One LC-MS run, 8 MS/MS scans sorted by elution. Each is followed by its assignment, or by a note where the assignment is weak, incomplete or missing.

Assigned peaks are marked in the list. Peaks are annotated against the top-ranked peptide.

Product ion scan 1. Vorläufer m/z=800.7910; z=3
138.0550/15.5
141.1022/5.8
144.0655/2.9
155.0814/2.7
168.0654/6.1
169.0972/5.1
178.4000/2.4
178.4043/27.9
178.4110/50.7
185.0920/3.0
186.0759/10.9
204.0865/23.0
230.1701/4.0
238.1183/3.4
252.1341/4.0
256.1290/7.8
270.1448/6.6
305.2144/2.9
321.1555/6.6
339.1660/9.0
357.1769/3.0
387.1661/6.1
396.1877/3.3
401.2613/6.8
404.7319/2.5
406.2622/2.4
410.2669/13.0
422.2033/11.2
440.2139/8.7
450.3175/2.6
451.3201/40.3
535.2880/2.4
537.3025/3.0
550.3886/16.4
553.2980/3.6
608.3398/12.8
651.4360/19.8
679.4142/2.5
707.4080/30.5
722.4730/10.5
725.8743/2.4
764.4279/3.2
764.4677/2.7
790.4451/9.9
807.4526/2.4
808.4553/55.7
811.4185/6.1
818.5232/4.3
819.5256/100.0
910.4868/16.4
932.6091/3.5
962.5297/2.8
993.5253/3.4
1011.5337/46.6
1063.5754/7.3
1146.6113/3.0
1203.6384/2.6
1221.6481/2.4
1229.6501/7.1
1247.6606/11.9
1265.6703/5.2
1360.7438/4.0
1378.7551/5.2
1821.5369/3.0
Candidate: unknown
Observed mass: 2399.351 Da

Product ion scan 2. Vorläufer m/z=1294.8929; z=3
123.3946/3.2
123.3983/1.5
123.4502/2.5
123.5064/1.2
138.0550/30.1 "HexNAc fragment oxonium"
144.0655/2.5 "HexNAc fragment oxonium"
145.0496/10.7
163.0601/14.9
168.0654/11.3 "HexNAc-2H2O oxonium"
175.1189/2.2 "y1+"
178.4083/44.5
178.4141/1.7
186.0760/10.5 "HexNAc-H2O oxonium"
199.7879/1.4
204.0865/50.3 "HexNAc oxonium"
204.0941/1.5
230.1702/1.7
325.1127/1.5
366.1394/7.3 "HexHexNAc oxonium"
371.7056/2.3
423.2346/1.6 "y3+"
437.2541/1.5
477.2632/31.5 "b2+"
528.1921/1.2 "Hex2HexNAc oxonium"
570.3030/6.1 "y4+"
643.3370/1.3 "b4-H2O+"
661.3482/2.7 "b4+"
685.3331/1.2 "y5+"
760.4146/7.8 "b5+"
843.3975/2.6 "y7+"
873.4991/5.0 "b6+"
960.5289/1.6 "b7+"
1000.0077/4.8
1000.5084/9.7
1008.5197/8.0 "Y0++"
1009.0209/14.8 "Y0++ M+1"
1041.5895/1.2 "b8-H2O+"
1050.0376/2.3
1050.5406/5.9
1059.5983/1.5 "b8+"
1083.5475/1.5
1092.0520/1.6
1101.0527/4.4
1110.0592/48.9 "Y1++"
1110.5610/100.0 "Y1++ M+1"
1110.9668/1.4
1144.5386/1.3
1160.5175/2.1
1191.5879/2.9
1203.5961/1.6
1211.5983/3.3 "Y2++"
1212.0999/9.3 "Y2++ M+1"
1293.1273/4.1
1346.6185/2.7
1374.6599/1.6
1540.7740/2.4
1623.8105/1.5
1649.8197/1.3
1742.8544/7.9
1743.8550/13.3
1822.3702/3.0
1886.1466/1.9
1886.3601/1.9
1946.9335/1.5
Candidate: (tmtpro)-GDPSVISVN(HexNAc2Hex9)GTDFTFR isolated at M+2 (0.90)
Calculated monoisotopic mass: 3879.6626 Da
Explained intensity: 68%
Source protein: Cell surface hyaluronidase CEMIP2 (CEMIP2, Q9UHN6)
Observed mass: 3881.657 Da (M+2 peak)

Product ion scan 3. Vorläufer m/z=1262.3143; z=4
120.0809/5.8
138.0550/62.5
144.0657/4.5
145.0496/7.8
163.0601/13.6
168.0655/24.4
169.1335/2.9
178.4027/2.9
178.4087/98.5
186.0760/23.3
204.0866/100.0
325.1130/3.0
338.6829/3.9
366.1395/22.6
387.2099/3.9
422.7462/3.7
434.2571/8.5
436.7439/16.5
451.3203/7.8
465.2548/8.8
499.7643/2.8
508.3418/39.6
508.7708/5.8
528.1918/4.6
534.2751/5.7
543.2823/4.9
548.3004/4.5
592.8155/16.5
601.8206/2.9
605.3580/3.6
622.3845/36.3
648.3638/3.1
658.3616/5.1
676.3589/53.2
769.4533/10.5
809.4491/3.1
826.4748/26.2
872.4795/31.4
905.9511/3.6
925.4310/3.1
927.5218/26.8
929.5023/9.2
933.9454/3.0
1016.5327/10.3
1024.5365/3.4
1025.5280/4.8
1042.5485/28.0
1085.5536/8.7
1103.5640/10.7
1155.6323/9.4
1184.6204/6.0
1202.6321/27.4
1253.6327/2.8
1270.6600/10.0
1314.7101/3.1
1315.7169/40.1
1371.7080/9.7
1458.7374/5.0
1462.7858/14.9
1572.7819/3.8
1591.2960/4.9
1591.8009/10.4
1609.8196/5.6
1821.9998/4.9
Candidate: not identified
Observed mass: 5045.228 Da

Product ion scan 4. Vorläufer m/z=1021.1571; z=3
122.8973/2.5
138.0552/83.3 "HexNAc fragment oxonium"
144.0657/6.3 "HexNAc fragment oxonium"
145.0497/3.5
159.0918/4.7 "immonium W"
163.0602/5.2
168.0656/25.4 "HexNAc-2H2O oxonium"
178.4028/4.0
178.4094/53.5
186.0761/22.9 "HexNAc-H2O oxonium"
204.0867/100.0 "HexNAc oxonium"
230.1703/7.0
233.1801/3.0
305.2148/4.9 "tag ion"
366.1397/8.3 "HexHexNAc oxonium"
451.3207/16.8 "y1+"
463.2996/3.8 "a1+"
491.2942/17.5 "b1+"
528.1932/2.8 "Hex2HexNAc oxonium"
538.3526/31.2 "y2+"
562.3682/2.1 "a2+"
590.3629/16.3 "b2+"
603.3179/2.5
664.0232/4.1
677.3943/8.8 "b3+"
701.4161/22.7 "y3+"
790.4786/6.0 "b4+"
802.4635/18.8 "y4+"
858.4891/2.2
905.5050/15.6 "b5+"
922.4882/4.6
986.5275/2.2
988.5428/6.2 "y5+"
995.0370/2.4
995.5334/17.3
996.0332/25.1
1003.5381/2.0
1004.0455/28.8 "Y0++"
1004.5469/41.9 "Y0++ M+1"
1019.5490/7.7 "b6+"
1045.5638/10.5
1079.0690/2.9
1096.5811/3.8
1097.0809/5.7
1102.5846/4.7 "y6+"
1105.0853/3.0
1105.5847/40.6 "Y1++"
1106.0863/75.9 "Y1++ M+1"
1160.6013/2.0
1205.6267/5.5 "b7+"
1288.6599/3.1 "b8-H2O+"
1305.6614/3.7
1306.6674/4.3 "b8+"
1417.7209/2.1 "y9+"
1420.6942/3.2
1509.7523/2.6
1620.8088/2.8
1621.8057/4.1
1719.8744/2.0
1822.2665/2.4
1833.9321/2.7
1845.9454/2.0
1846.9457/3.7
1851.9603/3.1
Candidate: (tmtpro)-WVSLDN(HexNAc2Hex4)WTYSK(tmtpro) (0.90)
Calculated monoisotopic mass: 3060.4459 Da
Explained intensity: 76%
Source protein: Beta-mannosidase (MANBA, O00462)
Observed mass: 3060.449 Da

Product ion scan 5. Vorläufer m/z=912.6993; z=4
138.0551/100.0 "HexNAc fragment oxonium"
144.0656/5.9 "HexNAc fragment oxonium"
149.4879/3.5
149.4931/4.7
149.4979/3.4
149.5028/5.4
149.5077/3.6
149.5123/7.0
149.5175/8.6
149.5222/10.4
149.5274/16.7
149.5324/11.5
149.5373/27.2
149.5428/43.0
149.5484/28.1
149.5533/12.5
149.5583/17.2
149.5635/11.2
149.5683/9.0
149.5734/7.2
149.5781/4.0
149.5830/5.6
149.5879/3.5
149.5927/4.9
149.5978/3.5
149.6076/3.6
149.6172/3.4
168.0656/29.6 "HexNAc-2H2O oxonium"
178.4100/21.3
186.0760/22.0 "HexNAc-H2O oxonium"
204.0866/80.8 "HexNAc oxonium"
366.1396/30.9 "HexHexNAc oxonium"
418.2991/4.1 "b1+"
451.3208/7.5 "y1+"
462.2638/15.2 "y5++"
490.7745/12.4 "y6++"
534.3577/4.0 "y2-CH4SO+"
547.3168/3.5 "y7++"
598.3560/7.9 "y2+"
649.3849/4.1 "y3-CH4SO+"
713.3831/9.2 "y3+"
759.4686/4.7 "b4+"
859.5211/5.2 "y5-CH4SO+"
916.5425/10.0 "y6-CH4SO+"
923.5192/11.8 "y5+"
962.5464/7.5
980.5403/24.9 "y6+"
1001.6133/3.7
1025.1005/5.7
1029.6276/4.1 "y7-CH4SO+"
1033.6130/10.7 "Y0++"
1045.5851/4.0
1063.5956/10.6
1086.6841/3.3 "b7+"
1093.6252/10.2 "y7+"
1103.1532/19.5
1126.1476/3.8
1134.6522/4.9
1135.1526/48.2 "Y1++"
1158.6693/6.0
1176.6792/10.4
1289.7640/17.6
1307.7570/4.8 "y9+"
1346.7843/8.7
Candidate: (tmtpro)-LNN(HexNAc3Hex6)ITIIGPLDM(ox)K(tmtpro) (0.90)
Calculated monoisotopic mass: 3646.7653 Da
Explained intensity: 55%
Source protein: Transmembrane protein 106B (TMEM106B, Q9NUM4)
Observed mass: 3646.768 Da

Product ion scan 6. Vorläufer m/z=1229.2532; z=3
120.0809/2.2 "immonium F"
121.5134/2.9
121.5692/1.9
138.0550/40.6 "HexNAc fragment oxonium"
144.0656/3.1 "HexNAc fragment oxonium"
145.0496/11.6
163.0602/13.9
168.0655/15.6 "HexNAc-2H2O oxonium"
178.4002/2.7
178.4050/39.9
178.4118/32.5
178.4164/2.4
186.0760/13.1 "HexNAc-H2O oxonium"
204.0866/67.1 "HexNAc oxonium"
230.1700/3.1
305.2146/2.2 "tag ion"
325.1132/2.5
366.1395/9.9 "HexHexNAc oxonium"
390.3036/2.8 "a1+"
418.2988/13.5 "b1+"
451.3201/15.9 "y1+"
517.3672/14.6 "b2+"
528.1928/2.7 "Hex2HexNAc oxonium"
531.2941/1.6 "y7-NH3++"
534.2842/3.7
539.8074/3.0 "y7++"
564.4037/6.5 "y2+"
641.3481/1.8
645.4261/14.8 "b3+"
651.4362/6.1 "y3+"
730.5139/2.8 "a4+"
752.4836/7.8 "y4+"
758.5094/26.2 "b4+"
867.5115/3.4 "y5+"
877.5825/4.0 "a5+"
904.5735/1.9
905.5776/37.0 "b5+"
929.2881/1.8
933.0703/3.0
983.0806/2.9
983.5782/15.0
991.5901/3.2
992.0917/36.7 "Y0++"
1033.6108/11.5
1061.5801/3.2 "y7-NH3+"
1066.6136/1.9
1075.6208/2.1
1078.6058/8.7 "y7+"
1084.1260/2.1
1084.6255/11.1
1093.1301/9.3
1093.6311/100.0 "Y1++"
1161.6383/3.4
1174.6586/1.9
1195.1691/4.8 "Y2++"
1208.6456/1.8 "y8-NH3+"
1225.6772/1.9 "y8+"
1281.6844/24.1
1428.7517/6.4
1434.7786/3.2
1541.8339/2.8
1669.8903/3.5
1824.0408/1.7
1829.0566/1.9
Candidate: (tmtpro)-LVQLFPN(HexNAc2Hex8)DTSLK(tmtpro) (0.90)
Calculated monoisotopic mass: 3684.7511 Da
Explained intensity: 67%
Source protein: Aspartyl/asparaginyl beta-hydroxylase (ASPH, Q12797)
Observed mass: 3684.738 Da

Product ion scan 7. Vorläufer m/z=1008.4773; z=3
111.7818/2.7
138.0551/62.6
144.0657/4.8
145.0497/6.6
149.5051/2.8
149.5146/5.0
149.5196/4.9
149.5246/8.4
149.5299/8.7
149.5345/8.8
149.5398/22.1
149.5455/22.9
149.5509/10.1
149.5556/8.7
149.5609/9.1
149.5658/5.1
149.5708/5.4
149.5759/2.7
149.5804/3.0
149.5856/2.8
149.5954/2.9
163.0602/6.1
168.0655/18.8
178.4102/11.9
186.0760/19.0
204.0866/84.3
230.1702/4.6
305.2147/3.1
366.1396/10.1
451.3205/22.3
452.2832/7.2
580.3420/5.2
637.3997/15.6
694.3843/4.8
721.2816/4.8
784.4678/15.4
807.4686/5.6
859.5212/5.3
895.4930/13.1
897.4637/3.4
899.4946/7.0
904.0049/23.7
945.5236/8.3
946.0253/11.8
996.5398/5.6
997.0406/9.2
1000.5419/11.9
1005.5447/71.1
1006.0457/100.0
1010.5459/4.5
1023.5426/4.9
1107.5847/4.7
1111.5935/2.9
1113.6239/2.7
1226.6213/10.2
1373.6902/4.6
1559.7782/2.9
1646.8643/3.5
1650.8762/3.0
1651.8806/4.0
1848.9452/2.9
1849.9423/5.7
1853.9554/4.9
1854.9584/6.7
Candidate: no confident match
Observed mass: 3022.410 Da

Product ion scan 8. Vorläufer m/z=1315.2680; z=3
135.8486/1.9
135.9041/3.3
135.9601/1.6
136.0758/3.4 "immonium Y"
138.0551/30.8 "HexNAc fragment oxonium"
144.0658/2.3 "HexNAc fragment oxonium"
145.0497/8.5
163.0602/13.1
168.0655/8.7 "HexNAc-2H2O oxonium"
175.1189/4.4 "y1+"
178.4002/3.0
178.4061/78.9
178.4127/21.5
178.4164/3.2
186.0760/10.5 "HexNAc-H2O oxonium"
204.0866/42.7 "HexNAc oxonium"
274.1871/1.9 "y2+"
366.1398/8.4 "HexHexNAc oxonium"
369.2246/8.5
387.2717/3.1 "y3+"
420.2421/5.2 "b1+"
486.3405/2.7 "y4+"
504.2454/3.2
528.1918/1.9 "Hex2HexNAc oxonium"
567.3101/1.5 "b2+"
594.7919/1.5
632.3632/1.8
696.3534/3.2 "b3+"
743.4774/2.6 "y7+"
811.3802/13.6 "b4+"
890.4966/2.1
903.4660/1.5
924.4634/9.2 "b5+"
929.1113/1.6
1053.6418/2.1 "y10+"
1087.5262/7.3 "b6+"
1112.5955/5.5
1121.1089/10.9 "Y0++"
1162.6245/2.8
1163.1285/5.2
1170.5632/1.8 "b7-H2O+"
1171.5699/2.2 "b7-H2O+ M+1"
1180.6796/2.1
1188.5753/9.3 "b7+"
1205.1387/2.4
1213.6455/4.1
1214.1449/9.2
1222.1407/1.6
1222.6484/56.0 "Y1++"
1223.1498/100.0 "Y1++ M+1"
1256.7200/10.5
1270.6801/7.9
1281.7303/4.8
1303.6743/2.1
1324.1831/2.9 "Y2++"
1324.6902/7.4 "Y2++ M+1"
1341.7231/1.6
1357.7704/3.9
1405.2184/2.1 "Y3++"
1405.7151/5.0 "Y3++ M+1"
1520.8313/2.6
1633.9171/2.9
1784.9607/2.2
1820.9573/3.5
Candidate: (tmtpro)-DFEDLYTPVN(HexNAc2Hex8)GSIVIVR (0.90)
Calculated monoisotopic mass: 3942.7827 Da
Explained intensity: 61%
Source protein: Transferrin receptor protein 1 (TFRC, P02786)
Observed mass: 3942.782 Da

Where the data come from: Sample origin: Homo sapiens. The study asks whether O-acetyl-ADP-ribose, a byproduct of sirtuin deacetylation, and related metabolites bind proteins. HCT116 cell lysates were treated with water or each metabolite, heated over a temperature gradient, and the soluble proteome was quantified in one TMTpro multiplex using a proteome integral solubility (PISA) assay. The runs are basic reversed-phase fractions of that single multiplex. Sample details: strain: HCT116; material: cell lysate; extract: soluble fraction after 48-58 °C heat gradient; multiplexed treatments: water control, O-acetyl-ADP-ribose, ADP-ribose, nicotinamide, NAD, AMP (1 mM each). Protease for the digest: trypsin. Spectra from Orbitrap Fusion Lumos, fragmentation method HCD.